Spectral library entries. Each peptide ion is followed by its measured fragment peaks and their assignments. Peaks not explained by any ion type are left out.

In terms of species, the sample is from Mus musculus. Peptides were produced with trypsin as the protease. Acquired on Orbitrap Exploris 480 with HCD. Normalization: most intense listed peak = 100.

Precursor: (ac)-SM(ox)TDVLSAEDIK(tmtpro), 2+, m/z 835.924
```
- 189.086  5 internal TD-CO
- 199.070  6 internal TD-H2O
- 201.086  3 internal AE
- 201.122  4 internal LS
- 217.081  7 internal TD
- 245.076  3 internal ED
- 249.090  9 a(2)
- 259.074  87 b(2)-H2O
- 277.084  18 b(2)
- 305.213  21 whole tag
- 316.149  4 internal TDV
- 346.105  7 internal M(ox)TD-H2O
- 350.136  4 a(3)
- 360.121  20 b(3)-H2O
- 364.115  12 internal M(ox)TD
- 378.131  16 b(3)
- 403.145  3 internal SAED
- 429.160  4 b(4)-CH4SO
- 451.318  100 y(1)
- 463.183  3 internal M(ox)TDV
- 475.147  62 b(4)-H2O
- 493.157  87 b(4)
- 564.230  3 a(5)
- 564.401  44 y(2)
- 574.215  10 b(5)-H2O
- 592.225  25 b(5)
- 647.366  3 y(9)++
- 679.428  28 y(3)
- 790.458  3 y(4)-H2O
- 808.469  25 y(4)
- 879.507  22 y(5)
- 948.528  3 y(6)-H2O
- 966.538  48 y(6)
- 1061.615  4 y(7)-H2O
- 1079.621  24 y(7)
- 1178.692  4 y(8)
```
Estimated probability: 0.99

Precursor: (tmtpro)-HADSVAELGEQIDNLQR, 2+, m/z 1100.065
```
- 158.092  1 y(1)-NH3
- 175.118  15 y(1)
- 230.076  2 internal DN
- 242.149  2 internal QI
- 286.150  5 y(2)-NH3
- 303.176  5 y(2)
- 305.213  10 whole tag
- 315.128  2 internal GEQ
- 343.160  2 internal IDN
- 414.276  18 a(1)
- 416.260  3 y(3)
- 428.212  2 internal LGEQ
- 442.271  39 b(1)
- 485.313  4 a(2)
- 513.278  6 y(4)-NH3
- 513.308  25 b(2)
- 530.302  78 y(4)
- 564.304  1 b(8)++
- 592.812  2 b(9)++
- 628.301  2 y(5)-NH3
- 628.334  51 b(3)
- 645.329  6 y(5)
- 657.334  2 b(10)++
- 697.356  1 b(4)-H2O
- 712.358  2 b(11)-H2O++
- 715.366  8 b(4)
- 721.362  4 b(11)++
- 758.410  5 y(6)
- 786.437  3 a(5)
- 796.423  3 b(5)-H2O
- 814.435  6 b(5)
- 835.416  3 b(13)++
- 868.466  2 y(7)-H2O
- 869.442  2 y(7)-NH3
- 885.470  6 b(6)
- 886.470  10 y(7)
- 986.519  2 a(7)
- 997.501  2 y(8)-H2O
- 1014.514  10 b(7)
- 1055.507  2 y(9)-NH3
- 1072.533  11 y(9)
- 1091.061  7 precursor-H2O++
- 1127.598  6 b(8)
- 1184.620  2 b(9)
- 1185.616  16 y(10)
- 1285.670  2 a(10)
- 1313.664  3 b(10)
- 1314.658  10 y(11)
- 1368.677  1 y(12)-NH3
- 1385.695  10 y(12)
- 1441.717  4 b(11)
- 1484.767  6 y(13)
- 1553.785  3 y(14)-H2O
- 1554.777  5 y(14)-H2O iso1
- 1571.795  100 y(14)
- 1668.813  5 y(15)-H2O
- 1669.819  10 b(13)
- 1686.821  30 y(15)
- 1740.844  3 y(16)-NH3
- 1757.858  22 y(16)
- 1783.870  1 b(14)
```
Estimated probability: 0.99

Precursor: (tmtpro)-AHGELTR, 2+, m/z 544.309
```
- 175.118  100 y(1)
- 276.166  16 y(2)
- 305.213  13 whole tag
- 348.255  21 a(1)
- 350.190  36 b(4)++
- 376.250  22 b(1)
- 389.249  42 y(3)
- 513.307  10 b(2)
- 535.797  15 precursor-NH3++
- 570.328  12 b(3)
- 575.312  21 y(5)
- 671.376  21 a(4)
- 695.346  15 y(6)-NH3
- 699.372  16 b(4)
- 712.371  26 y(6)
```
Estimated probability: 0.99